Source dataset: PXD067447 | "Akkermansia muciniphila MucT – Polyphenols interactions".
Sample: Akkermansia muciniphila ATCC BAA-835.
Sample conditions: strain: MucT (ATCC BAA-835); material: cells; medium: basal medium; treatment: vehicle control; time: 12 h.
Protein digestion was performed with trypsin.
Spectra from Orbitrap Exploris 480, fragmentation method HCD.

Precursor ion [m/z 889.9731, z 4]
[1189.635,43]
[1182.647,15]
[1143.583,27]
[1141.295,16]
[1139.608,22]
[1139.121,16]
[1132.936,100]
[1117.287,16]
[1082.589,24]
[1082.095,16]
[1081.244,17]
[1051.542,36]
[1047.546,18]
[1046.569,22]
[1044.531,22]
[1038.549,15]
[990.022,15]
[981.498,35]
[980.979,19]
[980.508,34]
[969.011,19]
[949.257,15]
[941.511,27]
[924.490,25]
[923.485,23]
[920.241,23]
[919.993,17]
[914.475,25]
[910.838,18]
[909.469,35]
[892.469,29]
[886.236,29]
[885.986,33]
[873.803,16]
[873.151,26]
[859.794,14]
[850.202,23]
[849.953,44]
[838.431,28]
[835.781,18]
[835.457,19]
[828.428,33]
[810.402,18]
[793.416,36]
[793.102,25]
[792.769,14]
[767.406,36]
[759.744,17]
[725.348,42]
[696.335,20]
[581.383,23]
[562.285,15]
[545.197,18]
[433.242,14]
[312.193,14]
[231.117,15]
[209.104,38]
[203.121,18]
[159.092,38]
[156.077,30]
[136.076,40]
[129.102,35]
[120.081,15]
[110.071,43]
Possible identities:
1. TPLPSAENLLAGLDESRITLANTQAAALYETANK [0.90]
Mods: none | Error: +6.0 ppm | Explained intensity: 30% | Bond coverage: 15 of 33 | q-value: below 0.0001 | Source protein: Valine--tRNA ligase (valS, B2UMS7) | Observed mass: 3555.863 Da
Annotated peaks: {"y4": 433.242, "y5": 562.285, "y6": 725.348, "y7": 838.431, "y8": 909.469, "y9": 980.508, "y10": 1051.542, "b3": 312.193, "b8": 810.402, "b9": 923.485, "b19 2+": 990.022, "b20 2+": 1046.569, "b21 2+": 1082.095, "b22 2+": 1139.121, "b23 2+": 1189.635, "y1-H2O": 129.102, "imm Y": 136.076, "b9 13C": 924.490, "b21 2+ 13C": 1082.589}